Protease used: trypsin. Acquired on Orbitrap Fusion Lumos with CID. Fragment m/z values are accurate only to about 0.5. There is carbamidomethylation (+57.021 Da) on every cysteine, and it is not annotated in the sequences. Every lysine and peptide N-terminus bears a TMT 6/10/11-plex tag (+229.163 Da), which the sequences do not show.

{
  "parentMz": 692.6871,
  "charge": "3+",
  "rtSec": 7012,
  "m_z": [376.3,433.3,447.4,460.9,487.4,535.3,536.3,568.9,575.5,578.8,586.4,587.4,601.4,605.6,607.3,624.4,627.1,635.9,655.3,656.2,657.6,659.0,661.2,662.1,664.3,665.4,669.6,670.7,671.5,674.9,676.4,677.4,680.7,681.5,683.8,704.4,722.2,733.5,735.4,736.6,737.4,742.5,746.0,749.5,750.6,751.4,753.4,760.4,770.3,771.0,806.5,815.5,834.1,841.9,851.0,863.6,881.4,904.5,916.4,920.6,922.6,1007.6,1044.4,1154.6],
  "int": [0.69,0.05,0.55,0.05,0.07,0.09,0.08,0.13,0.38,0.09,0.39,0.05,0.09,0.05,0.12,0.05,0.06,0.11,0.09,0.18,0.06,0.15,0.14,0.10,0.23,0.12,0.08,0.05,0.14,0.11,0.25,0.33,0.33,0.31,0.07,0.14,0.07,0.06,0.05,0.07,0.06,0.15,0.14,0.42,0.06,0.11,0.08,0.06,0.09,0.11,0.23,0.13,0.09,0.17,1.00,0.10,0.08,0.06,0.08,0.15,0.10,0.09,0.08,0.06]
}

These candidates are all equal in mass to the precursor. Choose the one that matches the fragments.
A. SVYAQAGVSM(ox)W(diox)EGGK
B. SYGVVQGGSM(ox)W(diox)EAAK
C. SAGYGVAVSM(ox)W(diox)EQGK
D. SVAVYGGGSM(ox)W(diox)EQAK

(D)

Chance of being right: 90%
Fragment ions: 851.0 is b14^2 | 376.3 is y1 | 447.4 is y2 | 749.5 is b5 | 586.4 is b4 | 575.5 is y3 | 806.5 is b6 | 664.3 is y10^2 | 841.9 is b14-H2O^2 | 742.5 is b12-H2O^2 | 920.6 is b8 | 704.4 is y4 | 746.0 is y11^2 | 568.9 is b10-H2O^2 | 815.5 is b13^2 | 607.3 is y8^2 | 751.4 is b12^2 | 635.9 is y9^2 | 863.6 is b7 | 922.6 is y5 | 535.3 is y6^2 | 1007.6 is b9 | 578.8 is y7^2 | 655.3 is y10-H2O^2 | 487.4 is b3 | 1154.6 is b10 | 904.5 is y5-H2O | 750.6 is b5 isotope | 460.9 is b8^2 | 587.4 is b4 isotope